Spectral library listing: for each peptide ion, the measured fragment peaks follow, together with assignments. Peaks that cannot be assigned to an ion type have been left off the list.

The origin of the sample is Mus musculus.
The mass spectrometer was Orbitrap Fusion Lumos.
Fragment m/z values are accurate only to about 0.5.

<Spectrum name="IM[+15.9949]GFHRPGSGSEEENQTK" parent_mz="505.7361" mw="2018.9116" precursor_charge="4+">
<mz_values>129.13 147.11 230.14 248.20 318.09 490.24 528.67 572.32 619.23 636.54 692.30 748.32 758.29</mz_values>
<intensity_values>100.0 88.0 27.5 55.9 25.6 50.9 38.1 61.3 57.1 47.4 28.4 40.5 24.3</intensity_values>
<annotation>"y1-H2O" "y1" "y2-H2O" "y2" "b3" "y4" "b10++" "b11++" "y5" "y17+++ or b12++" "b13-H2O++" "y6" "b6"</annotation>
</Spectrum>
Assignment confidence: 99%